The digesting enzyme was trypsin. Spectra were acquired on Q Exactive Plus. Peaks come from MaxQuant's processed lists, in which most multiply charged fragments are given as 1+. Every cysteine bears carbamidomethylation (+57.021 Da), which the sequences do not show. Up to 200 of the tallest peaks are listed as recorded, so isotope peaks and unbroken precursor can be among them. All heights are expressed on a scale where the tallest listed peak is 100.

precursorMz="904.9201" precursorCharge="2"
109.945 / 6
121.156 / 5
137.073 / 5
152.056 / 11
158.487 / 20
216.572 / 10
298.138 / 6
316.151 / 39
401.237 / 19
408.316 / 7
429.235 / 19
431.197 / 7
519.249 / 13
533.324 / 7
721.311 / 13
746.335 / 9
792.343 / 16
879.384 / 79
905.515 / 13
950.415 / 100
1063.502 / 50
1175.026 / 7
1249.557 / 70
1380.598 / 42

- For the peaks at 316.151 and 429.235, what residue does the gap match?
  Measured gap 113.084 versus residue mass 113.084: a match to leucine or isoleucine (L/I).

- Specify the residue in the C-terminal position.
  It is arginine (R).

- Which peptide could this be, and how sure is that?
  VTDIMGEIASASDEQSR
Conf.: confident, 99%

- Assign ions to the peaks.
  y9 at 950.415 | y8 at 879.384 | y12 at 1249.557 | y10 at 1063.502 | y13 at 1380.598 | b3 at 316.151 | b4 at 429.235 | a4 at 401.237 | y7 at 792.343 | y4 at 519.249 | y6 at 721.311 | b7 at 746.335 | y8-H2O++ at 431.197 | b3-H2O at 298.138

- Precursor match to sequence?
  Compared with the calculated m/z (904.9202), the error amounts to -0.1 ppm.

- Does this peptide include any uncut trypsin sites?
  No missed cleavages.